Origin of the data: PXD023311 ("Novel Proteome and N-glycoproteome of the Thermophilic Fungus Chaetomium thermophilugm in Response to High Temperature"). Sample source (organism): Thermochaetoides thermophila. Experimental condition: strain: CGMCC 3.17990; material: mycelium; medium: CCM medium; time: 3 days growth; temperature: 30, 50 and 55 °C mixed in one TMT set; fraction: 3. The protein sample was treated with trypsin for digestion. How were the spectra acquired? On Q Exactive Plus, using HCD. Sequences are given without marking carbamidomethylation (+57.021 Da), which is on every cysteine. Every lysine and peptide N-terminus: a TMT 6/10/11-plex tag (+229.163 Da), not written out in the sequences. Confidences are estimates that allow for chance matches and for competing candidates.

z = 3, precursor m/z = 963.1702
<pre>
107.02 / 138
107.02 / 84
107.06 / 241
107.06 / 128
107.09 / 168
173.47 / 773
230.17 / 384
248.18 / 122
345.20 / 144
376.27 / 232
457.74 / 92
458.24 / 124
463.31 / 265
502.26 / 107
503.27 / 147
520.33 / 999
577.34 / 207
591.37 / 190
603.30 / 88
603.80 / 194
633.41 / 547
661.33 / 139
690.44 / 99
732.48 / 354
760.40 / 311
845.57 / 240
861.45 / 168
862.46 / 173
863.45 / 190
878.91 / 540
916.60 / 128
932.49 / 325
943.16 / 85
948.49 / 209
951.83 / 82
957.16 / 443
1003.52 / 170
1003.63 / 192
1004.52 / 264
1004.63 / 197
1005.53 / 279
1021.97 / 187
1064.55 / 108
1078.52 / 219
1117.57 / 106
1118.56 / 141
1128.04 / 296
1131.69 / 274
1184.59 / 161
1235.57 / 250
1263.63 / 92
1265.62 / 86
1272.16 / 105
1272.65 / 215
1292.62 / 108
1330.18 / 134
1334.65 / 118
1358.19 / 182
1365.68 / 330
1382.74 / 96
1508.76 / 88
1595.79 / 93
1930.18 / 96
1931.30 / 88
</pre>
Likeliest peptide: DGTGTVTAANSSTLNDGASALVLGSK and a sodium ion in place of a proton (+21.982 Da), position not fixed by the fragments (90%)
Protein: acetyl-CoA C-acetyltransferase (CTHT_0034340, G0S665); Location: 269-294; Measured neutral mass: 2886.489 Da
Interpreted peaks:
230.17	cleaved tag
345.20	b(1)+
376.27	y(1)+
463.31	y(2)+
503.27	b(3)+
520.33	y(3)+
633.41	y(4)+
661.33	b(5)+
732.48	y(5)+
760.40	b(6)+
845.57	y(6)+
861.45	b(7)+
862.46	b(7)+ isotope
863.45	b(7)+ 2nd isotope
916.60	y(7)+
932.49	b(8)+
957.16	p-H2O+++
1003.52	b(9)+
1003.63	y(8)+
1004.63	y(8)+ isotope
1005.53	y(19)-NH3++
1064.55	y(20)++
1117.57	b(10)+
1131.69	y(10)+
1263.63	y(25)-NH3++
1272.16	y(25)++
1382.74	y(12)+